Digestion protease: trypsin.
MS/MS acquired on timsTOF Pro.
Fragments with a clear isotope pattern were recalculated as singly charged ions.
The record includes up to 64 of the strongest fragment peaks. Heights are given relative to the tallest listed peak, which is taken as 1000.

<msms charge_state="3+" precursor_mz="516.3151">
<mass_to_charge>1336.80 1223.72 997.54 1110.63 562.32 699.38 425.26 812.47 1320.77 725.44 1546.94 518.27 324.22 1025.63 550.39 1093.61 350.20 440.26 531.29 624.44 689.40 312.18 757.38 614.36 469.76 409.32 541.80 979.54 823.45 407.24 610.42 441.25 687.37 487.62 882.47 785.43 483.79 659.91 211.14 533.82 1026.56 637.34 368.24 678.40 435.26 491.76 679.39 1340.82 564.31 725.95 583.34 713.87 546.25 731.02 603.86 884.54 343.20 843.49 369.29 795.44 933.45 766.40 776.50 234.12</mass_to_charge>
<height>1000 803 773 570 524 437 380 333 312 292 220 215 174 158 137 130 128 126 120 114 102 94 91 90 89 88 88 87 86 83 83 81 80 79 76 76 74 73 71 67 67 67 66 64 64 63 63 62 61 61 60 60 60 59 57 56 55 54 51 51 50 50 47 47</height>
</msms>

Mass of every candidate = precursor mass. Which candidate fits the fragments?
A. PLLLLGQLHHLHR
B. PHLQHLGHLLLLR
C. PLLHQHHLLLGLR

A; PLLLLGQLHHLHR. Match counts for b and y ions: 14 for A, 1 for B and 5 for C.

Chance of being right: 0.99
Peak identities: 211.14 [b2+], 312.18 [y2+], 324.22 [b3+], 350.20 [y5++], 425.26 [y3+], 550.39 [b5+], 562.32 [y4+], 603.86 [y10-NH3++], 678.40 [b12-NH3++], 699.38 [y5+], 725.44 [y12++], 795.44 [y6-NH3+], 812.47 [y6+], 997.54 [y8+], 1093.61 [y9-NH3+], 1110.63 [y9+], 1223.72 [y10+], 1336.80 [y11+], 1546.94 [prec+]